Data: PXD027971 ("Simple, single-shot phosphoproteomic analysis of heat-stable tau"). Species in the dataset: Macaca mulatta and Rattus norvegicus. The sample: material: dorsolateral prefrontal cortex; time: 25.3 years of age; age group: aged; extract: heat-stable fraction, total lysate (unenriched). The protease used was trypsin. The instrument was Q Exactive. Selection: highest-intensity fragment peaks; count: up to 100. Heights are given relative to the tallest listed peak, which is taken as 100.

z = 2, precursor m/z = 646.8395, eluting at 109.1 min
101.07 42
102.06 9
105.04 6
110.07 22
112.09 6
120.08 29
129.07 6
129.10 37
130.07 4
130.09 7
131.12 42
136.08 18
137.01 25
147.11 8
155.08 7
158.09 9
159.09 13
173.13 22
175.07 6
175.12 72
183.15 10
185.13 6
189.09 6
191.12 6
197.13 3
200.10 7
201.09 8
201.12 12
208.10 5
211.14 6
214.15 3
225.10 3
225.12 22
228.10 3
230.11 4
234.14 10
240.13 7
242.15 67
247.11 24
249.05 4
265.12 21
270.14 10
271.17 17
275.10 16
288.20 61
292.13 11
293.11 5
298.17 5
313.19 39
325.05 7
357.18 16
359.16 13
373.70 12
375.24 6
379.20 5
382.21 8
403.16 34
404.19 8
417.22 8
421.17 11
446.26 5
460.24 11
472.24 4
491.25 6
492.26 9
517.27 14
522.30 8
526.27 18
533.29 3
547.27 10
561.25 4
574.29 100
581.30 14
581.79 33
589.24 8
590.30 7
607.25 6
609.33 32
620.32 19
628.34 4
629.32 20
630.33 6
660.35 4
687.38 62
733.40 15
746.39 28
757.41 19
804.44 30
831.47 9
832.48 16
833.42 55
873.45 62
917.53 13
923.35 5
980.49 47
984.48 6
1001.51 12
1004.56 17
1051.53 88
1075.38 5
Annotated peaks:
175.12 y1
288.20 y2
375.24 y3
522.30 y4
609.33 y5
746.39 y6
373.70 y6++
833.42 y7
417.22 y7++
980.49 y8
1051.53 y9
526.27 y9++
590.30 y10++
242.15 b2
313.19 b3
158.09 y1-NH3
271.17 y2-NH3
581.30 y10-H2O++
581.79 y10-NH3++
225.12 b2-NH3
214.15 a2
173.13 SI-CO internal
200.10 QA internal
201.12 SI internal
225.10 SH internal
101.07 immonium Q
110.07 immonium H
112.09 immonium R-NH3
120.08 immonium F
Proposed sequence: LQAFSHSFSIR
Assignment confidence: 99%
Intensity explained: 45%
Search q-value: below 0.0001
Probable second peptide in the scan: EYQWIGLNDR (2+), giving b2 293.11, y3 404.19, b3 421.17, y4 517.27, y5 574.29, b4 607.25, y6 687.38, y7 873.45